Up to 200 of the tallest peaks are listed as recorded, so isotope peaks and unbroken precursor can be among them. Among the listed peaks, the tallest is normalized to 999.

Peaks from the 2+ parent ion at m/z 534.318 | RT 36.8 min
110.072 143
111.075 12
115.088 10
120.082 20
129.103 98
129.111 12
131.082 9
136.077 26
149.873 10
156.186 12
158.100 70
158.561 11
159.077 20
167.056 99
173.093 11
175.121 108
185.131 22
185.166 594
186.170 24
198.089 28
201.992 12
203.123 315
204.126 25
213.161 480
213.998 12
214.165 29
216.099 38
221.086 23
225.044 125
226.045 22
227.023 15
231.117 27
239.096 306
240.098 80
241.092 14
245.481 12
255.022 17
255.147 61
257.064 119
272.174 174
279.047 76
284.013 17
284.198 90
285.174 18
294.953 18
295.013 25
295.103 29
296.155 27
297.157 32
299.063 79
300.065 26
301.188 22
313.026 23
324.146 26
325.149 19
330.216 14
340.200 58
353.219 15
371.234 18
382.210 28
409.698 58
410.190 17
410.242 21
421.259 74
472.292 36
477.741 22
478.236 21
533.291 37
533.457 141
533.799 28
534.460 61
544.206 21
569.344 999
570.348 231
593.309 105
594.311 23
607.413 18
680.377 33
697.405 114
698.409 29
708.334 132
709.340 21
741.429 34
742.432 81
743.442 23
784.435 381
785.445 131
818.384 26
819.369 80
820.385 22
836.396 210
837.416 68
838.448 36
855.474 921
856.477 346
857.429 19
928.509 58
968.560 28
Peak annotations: 175.12: y1 +R, 272.17: y2 +P, 472.29: y4 +SI, 569.34: y5 +P, 285.17: y5++, 697.41: y6 +Q, 784.44: y7 +S, 855.47: y8 +A, 968.56: y9 +L, 213.16: b2 +VL, 284.20: b3 +A, 371.23: b4 +S, 255.15: y2-NH3, 680.38: y6-NH3, 340.20: y6-H2O++, 838.45: y8-NH3, 353.22: b4-H2O, 185.17: a2, 131.08: internal AS-CO, 159.08: internal AS, 185.13: internal LA, 198.09: internal SQ-H2O, 216.10: internal SQ, 186.17: a2 M+1, 214.17: b2 M+1, 570.35: y5 M+1, 698.41: y6 M+1, 785.45: y7 M+1, 856.48: y8 M+1
Plausible peptides:
* VLASQPSIPR | high, 99%
Mods: none
Elemental formula: C47H82N14O14
Monoisotopic mass: 1066.6135 Da
Share of listed intensity explained: 59%
Protein: RalBP1-associated Eps domain-containing protein 1 (REPS1, Q96D71)
Residues: 730-739
Order not shown by the fragments: S7-I8

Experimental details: Sample: Homo sapiens. Spectra were acquired by HCD fragmentation.